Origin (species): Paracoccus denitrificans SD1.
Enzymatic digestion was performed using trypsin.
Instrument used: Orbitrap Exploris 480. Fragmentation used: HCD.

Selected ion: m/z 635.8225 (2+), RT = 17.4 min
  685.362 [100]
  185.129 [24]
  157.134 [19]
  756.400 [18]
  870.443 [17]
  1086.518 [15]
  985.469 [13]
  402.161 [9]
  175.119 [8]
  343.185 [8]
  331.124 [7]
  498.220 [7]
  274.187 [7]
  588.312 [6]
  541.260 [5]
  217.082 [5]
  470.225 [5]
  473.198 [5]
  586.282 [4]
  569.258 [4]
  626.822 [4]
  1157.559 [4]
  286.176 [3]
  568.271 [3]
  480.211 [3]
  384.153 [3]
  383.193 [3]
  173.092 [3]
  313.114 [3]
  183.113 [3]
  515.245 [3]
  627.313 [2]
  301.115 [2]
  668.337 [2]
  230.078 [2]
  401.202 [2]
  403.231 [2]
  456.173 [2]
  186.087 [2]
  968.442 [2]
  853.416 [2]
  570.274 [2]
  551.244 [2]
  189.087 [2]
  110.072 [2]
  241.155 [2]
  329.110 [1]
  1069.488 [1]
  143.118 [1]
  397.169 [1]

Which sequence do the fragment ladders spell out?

With m/z 635.8225 and charge 2+, the precursor has a neutral mass of 1269.630 Da.

y series | from C-terminus | start H2O + H+ (19.018):
y1 175.119: +156.101 = R
y2 274.187: +99.068 = V
y3 403.231: +129.044 = E
y5 588.312: +185.081 = a mass that would fit A + N, or G + Q
y6 685.362: +97.050 = P
y7 756.400: +71.038 = A
y8 870.443: +114.043 = N
y9 985.469: +115.026 = D
y10 1086.518: +101.049 = T
y11 1157.559: +71.041 = A
Spacing between the final y ion and MH+: 113.08 = L/I

The b ladder begins at 1.007 (a proton) and is read from the N-terminus:
b2 185.129: +184.122 = a mass that would fit A + L/I
b3 286.176: +101.047 = T
b4 401.202: +115.026 = D
b5 515.245: +114.043 = N
b6 586.282: +71.037 = A

Result: LATDNAP[gap 185.081]EVR, incomplete where a mass is shown. Read L as L or I.

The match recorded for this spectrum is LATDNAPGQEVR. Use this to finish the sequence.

The gap of 185.081 is GQ, calculated 185.080.
Whole peptide: calculated 1269.631 Da, measured 1269.630.

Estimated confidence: 99%
Peaks accounted for:
a2	157.134
internal-AT	173.092
y1	175.119
b2	185.129
internal-NA	186.087
internal-TD-CO	189.087
internal-TD	217.082
internal-DN	230.078
y2	274.187
b3	286.176
internal-DNA	301.115
internal-TDN-H2O	313.114
internal-TDN	331.124
y6++	343.185
b4-H2O	383.193
b4	401.202
internal-ATDN	402.161
y3	403.231
b5-NH3	498.220
b5	515.245
b6-H2O	568.271
b6-NH3	569.258
y11-H2O++	570.274
b6	586.282
y5	588.312
prec-H2O++	626.822
prec-NH3++	627.313
y6-NH3	668.337
y6	685.362
y7	756.400
y8-NH3	853.416
y8	870.443
y9-NH3	968.442
y9	985.469
y10-NH3	1069.488
y10	1086.518
y11	1157.559